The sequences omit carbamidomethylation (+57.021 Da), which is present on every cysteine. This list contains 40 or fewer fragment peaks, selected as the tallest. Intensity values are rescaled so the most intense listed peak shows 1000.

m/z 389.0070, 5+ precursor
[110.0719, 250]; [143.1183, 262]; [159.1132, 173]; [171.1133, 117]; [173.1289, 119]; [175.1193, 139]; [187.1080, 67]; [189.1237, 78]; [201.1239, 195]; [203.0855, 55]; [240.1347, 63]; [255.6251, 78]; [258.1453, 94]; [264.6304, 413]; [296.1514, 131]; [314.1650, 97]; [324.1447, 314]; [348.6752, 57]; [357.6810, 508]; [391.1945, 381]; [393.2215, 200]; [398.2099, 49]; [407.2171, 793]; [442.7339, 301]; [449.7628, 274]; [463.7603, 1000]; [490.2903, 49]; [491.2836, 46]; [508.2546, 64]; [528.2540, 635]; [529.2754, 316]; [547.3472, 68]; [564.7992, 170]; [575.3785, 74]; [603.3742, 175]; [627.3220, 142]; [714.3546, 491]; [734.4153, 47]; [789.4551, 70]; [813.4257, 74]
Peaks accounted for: 175.12 (y1), 391.19 (y3), 528.25 (y4), 264.63 (y4²⁺), 627.32 (y5), 314.17 (y5²⁺), 442.73 (y8²⁺), 508.25 (y9²⁺), 324.14 (b2), 714.35 (b5), 357.68 (b5²⁺), 813.43 (b6), 407.22 (b6²⁺), 463.76 (b7²⁺), 529.28 (b8²⁺), 564.80 (b9²⁺), 255.63 (y4-H2O²⁺), 348.68 (b5-H2O²⁺), 398.21 (b6-H2O²⁺), 296.15 (a2), 143.12 (internal-AV-CO), 159.11 (internal-VS-CO), 171.11 (internal-AV), 187.11 (internal-VS), 203.09 (internal-MA), 240.13 (internal-AVS-H2O), 258.15 (internal-AVS), 490.29 (internal-HRPV), 110.07 (immonium H)
Proposed peptides:
1. HWHRPVLMAVSVHSER	confident, 99%
Modifications: none | Elemental formula: C86H133N29O21S | Theoretical neutral mass: 1939.9952 Da | Precursor mass error: +1.8 ppm | Neutral mass: 1939.999 Da

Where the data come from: The sample was taken from Homo sapiens. Digest: trypsin. Dissociation method: HCD.